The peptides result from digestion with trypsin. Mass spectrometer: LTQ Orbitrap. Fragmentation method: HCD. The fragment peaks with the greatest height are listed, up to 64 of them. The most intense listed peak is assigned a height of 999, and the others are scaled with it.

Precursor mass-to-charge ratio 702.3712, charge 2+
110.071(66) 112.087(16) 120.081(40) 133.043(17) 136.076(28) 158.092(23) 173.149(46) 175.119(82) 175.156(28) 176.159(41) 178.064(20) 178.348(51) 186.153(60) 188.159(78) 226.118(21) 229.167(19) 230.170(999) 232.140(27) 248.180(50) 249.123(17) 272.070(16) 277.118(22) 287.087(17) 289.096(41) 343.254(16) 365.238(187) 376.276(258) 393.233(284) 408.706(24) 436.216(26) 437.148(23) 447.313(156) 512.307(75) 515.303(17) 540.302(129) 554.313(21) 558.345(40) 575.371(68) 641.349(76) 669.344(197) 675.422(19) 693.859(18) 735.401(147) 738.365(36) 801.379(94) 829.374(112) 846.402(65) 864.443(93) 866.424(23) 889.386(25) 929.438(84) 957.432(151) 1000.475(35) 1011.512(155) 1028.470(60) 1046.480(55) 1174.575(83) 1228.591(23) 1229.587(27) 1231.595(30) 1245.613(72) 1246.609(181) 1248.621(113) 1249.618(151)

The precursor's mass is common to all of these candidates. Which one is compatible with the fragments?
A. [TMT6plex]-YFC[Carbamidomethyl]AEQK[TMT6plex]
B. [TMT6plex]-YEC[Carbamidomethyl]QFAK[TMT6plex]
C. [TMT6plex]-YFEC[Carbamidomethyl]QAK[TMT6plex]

C fits best.

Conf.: confident
Interpreted peaks:
120.081	imm F
133.043	imm C(cam)
136.076	imm Y
230.170	tag ion
249.123	internal FE-CO
277.118	internal FE
289.096	internal C[Carbamidomethyl]Q
365.238	a1
376.276	y1
393.233	b1
437.148	internal FEC[Carbamidomethyl]
447.313	y2
512.307	a2
540.302	b2
558.345	y3-NH3
575.371	y3
641.349	a3
669.344	b3
693.859	precursor-NH3^2
735.401	y4
801.379	a4
829.374	b4
864.443	y5
929.438	a5
957.432	b5
1000.475	a6
1011.512	y6
1028.470	b6